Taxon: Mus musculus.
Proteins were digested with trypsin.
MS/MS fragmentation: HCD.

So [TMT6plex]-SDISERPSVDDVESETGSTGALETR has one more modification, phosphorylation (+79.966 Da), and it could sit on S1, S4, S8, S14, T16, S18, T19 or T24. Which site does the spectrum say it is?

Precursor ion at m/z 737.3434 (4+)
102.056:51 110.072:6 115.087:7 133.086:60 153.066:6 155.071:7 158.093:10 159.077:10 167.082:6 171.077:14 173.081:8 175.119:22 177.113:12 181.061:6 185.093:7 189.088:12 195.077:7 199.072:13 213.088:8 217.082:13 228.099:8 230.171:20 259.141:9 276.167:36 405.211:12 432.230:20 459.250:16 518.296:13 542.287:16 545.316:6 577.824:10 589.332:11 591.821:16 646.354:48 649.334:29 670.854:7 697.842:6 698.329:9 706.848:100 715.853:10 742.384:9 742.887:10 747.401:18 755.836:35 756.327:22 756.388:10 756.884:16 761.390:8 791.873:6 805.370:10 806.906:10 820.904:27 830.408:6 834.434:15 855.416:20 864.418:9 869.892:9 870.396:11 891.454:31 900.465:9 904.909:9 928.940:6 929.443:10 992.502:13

Supporting ion data: b6(2+) at 459.250 and b5 at 761.390. Fit: S8, not S4. The evidence from b10(2+) at 698.329, b11(2+) at 755.836 and b12(2+) at 805.370 fits S8 and not S14. When tested against b2 at 432.230, b6(2+) at 459.250 and b5 at 761.390, the placement at S8 holds and the placement at S1 does not. Site = S8; peptide = [TMT6plex]-SDISERPS[Phospho]VDDVESETGSTGALETR.

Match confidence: 0.99
Peak assignments:
102.056 imm. E
158.093 y1-NH3
159.077 internal-TG
171.077 internal-ST-H2O
175.119 y1
189.088 internal-ST
199.072 internal-SE-H2O
217.082 internal-SE
230.171 whole tag
259.141 y2-NH3
276.167 y2
405.211 y3
432.230 b2
459.250 b6(2+)
518.296 y4
542.287 b8-H3PO4(2+)
545.316 b3
589.332 y5
591.821 b9-H3PO4(2+)
646.354 y6
649.334 b10-H3PO4(2+)
698.329 b10(2+)
706.848 b11-H3PO4(2+)
747.401 y7
755.836 b11(2+)
756.388 b12-H3PO4(2+)
756.884 b12-H3PO4(2+) isotope
761.390 b5
805.370 b12(2+)
820.904 b13-H3PO4(2+)
834.434 y8
864.418 b14-H3PO4(2+)
869.892 b13(2+)
870.396 b13(2+) isotope
891.454 y9
900.465 b6-NH3
928.940 b15-H3PO4(2+)
929.443 b15-H3PO4(2+) isotope
992.502 y10